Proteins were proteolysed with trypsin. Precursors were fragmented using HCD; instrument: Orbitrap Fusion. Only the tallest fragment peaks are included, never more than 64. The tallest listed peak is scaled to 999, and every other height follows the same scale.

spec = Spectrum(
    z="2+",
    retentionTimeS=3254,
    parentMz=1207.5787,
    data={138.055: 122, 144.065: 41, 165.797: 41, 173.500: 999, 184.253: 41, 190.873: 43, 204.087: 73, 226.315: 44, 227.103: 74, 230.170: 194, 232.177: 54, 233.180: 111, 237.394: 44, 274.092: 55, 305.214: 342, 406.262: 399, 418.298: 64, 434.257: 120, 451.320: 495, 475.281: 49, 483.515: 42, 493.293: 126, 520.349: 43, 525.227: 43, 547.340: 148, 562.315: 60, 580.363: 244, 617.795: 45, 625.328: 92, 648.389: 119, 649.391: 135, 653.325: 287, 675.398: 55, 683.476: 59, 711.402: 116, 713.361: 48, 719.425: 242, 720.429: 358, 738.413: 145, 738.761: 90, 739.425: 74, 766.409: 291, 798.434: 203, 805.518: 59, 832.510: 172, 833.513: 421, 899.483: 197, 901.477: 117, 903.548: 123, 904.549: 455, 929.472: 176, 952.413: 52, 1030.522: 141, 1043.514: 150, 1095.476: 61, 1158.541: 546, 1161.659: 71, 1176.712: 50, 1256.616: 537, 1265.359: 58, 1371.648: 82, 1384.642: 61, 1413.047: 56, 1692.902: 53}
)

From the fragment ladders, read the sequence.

Neutral precursor mass: 2413.143 Da, from m/z 1207.5787 at charge 2+.

The y ions, taken from the C-terminus, build up from water plus a proton (19.018):
y1 451.320: +432.302 = K(+304.21)
y2 580.363: +129.043 = E
y3 711.402: +131.039 = M
y4 798.434: +87.032 = S
y5 899.483: +101.049 = T
y6 1030.522: +131.039 = M
y8 1256.616: +226.094 = a gap consistent with E + P
y9 1371.648: +115.032 = D
What is left from the last y ion to MH+: 1042.50 = a gap, left open

For the b series, read from the N-terminus and start from a proton (1.007):
b1 406.262: +405.255 = T with the terminal +304.21
b2 493.293: +87.031 = S
b3 653.325: +160.032 = C(+57.02)
b4 766.409: +113.084 = L/I
b5 929.472: +163.063 = Y
b6 1043.514: +114.042 = N
b7 1158.541: +115.027 = D
b9 1384.642: +226.101 = a gap consistent with E + P

The steps fix (tmtpro)-TSC(cam)LYND<gap 226.101>MTSMEK(tmtpro), where a mass stands for residues that they leave open. L stands for leucine or isoleucine, which have the same mass.

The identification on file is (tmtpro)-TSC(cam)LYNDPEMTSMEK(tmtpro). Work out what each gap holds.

226.101 Da is PE, whose residues add up to 226.095.
Peptide mass: 2413.146 Da (calculated).

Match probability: 0.99
Ions assigned: internal PE at 227.10 | intact tag at 305.21 | b1 at 406.26 | y1 at 451.32 | b2-H2O at 475.28 | b2 at 493.29 | y2 at 580.36 | a3 at 625.33 | b3 at 653.33 | y3 at 711.40 | a4 at 738.41 | b4 at 766.41 | y4 at 798.43 | y5 at 899.48 | a5 at 901.48 | b5 at 929.47 | y6 at 1030.52 | b6 at 1043.51 | b7 at 1158.54 | y8 at 1256.62 | y9 at 1371.65 | b9 at 1384.64